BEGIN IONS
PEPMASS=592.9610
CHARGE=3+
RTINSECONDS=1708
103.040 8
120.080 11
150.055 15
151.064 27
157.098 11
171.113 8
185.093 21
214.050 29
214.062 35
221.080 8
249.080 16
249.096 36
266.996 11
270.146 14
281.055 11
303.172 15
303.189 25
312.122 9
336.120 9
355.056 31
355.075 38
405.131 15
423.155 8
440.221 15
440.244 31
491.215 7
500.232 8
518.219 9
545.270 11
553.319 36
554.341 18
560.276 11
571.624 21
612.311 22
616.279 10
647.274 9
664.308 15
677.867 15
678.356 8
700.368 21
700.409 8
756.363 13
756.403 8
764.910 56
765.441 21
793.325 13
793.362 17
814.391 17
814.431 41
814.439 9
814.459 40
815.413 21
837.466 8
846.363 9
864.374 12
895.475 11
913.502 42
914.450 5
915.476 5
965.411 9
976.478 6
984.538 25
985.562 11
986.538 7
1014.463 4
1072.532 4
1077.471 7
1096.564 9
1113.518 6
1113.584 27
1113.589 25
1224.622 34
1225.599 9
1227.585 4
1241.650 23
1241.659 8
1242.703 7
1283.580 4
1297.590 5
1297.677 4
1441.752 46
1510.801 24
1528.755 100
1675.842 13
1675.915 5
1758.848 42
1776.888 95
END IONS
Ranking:
#1 TM[Oxidation]SSLQEAVNFIHAGR (prob. 99%)
PTMs: oxidation on M2
Formula: C75H121N23O25S
Precursor error: -0.7 ppm
Bond coverage: 13 of 15
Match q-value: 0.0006
Source protein: Uncharacterized protein (X801_07105, A0A1S8WRW1)
Protein positions: 57-72
Species: Opisthorchis viverrini
Measured neutral mass: 1775.861 Da
Residues the ladder does not order: A14-R16
Peak identities: 120.080 -> imm F; 171.113 -> AV internal; 185.093 -> b2-CH4SO; 249.096 -> b2; 303.172 -> y3; 336.120 -> b3; 405.131 -> b4-H2O; 423.155 -> b4; 440.244 -> y4; 518.219 -> b5-H2O; 553.319 -> y5; 571.624 -> prec-CH4SO 3+; 612.311 -> y11-H2O 2+; 647.274 -> b6-NH3; 664.308 -> b6; 677.867 -> y12 2+; 700.409 -> y6; 756.403 -> y14-NH3 2+; 764.910 -> y14 2+; 793.325 -> b7; 793.362 -> b15-NH3 2+; 814.431 -> y7; 846.363 -> b8-H2O; 864.374 -> b8; 913.502 -> y8; 984.538 -> y9; 1077.471 -> b10; 1096.564 -> y10-NH3; 1113.584 -> y10; 1224.622 -> y11-NH3; 1241.650 -> y11; 1441.752 -> y13; 1510.801 -> y14-H2O; 1528.755 -> y14; 1675.842 -> y15; 1776.888 -> prec

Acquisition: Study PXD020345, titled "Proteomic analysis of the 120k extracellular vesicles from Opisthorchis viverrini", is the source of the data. The sample comes from Opisthorchis viverrini. Sample details: material: 120k extracellular vesicles from adult worm excretory/secretory products; medium: RPMI 1640 with 1% glucose; extract: intravesicular cargo proteins (sonication release); fraction: gel slice 4. Proteins were digested with trypsin. The data come from TripleTOF 6600.